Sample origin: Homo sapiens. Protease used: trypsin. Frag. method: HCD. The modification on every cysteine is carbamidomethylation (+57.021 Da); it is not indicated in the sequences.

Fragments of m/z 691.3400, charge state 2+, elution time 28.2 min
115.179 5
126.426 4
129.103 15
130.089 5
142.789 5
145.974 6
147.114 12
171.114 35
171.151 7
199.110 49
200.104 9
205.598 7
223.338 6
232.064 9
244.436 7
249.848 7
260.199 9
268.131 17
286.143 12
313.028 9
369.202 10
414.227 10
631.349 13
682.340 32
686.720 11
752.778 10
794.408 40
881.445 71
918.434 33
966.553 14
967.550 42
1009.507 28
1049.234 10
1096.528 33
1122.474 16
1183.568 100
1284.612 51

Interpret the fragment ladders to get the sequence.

With m/z 691.3400 and charge 2+, the precursor has a neutral mass of 1380.665 Da.

y series, reading in from the C-terminus, initial value water plus a proton (19.018):
y1 147.114: +128.096 = K
y2 260.199: +113.085 = L/I
y? 631.349: +371.150 = a gap, left open
y? 794.408: +163.059 = Y
y? 881.445: +87.037 = S
y? 1009.507: +128.062 = Q
y? 1096.528: +87.021 = S
y? 1183.568: +87.040 = S
y? 1284.612: +101.044 = T
Step from the last y ion to MH+: 97.06 = P

b series | from N-terminus | start H+ (1.007):
b2 199.110: +198.103 = a gap consistent with P + T
b3 286.143: +87.033 = S
b? 1122.474: +836.331 = a gap, left open
What is left from the last b ion to MH+ less water: 241.19 = a gap consistent with K + L/I

From these steps alone: PTSSQSY(371.150 Da)LK. Any L could be I.

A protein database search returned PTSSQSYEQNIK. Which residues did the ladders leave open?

371.150 Da is EQN, whose residues add up to 371.144.
Its calculated mass is 1380.652 Da, and the precursor gives 1380.665.

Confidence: 99%
Assigned peaks: y1-H2O (129.103); y1-NH3 (130.089); y1 (147.114); a2 (171.114); b2 (199.110); y2 (260.199); b3-H2O (268.131); b3 (286.143); y5 (631.349); prec-H2O^2+ (682.340); y6 (794.408); y7 (881.445); y8 (1009.507); y9 (1096.528); b10 (1122.474); y10 (1183.568); y11 (1284.612)